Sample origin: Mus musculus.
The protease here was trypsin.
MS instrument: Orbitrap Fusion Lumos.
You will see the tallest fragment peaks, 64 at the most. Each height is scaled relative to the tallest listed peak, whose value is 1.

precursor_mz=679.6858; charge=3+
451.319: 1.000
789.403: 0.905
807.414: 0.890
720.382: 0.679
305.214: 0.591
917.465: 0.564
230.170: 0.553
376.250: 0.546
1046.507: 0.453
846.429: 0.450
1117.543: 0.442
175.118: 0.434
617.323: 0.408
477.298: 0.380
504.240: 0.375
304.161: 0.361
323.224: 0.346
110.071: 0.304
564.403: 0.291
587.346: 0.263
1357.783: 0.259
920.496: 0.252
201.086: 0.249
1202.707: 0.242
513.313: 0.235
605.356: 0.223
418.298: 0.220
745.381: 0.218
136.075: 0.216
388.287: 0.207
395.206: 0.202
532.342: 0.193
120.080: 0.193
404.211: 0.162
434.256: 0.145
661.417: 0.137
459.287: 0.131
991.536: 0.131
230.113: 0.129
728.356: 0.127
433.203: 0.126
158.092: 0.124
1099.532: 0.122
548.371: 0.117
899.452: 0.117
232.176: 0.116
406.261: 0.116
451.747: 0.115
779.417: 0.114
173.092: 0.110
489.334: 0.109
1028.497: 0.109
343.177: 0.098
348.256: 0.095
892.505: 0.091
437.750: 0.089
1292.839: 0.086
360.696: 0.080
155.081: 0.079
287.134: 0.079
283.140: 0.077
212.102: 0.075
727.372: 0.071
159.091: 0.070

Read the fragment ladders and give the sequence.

The neutral mass is 2036.036 Da for the 3+ precursor at m/z 679.6858.

The y series goes from the C-terminus, and its starting value is water plus a proton (19.018):
y1 175.118: +156.100 = R
y2 304.161: +129.043 = E
y3 433.203: +129.042 = E
y4 504.240: +71.037 = A
y5 617.323: +113.083 = L/I
y6 745.381: +128.058 = Q
y7 846.429: +101.048 = T
y8 917.465: +71.036 = A
y9 1046.507: +129.042 = E
y10 1117.543: +71.036 = A
Remaining mass between the last y ion and MH+: 919.50 = a gap, not read here

The b ladder begins at 1.007 (a proton) and is read from the N-terminus:
b1 376.250: +375.243 = A with the terminal +304.21
b2 477.298: +101.048 = T
b3 605.356: +128.058 = Q
b4 720.382: +115.026 = D
b5 807.414: +87.032 = S
b6 920.496: +113.082 = L/I
b7 991.536: +71.040 = A

The match is the peptide (+304.21)-ATQDSLAEATQLAEER. Its calculated mass is 2036.035 Da. The ladders do not distinguish L from I.

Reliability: 99%
Peak annotations: y1 = 175.12 | y2 = 304.16 | y3 = 433.20 | y4 = 504.24 | y5 = 617.32 | y6 = 745.38 | y7 = 846.43 | y8 = 917.47 | y9 = 1046.51 | y10 = 1117.54 | b1 = 376.25 | b2 = 477.30 | b3 = 605.36 | b4 = 720.38 | b5 = 807.41 | b6 = 920.50 | b7 = 991.54 | y1-NH3 = 158.09 | y2-NH3 = 287.13 | y6-H2O = 727.37 | y6-NH3 = 728.36 | y8-H2O = 899.45 | y9-H2O = 1028.50 | y10-H2O = 1099.53 | b2-H2O = 459.29 | b3-H2O = 587.35 | b5-H2O = 789.40 | a1 = 348.26 | a5 = 779.42 | a6 = 892.51 | internal AT-H2O = 155.08 | internal AT = 173.09 | internal AE = 201.09 | internal TQ-H2O = 212.10 | internal TQ = 230.11 | intact tag = 305.21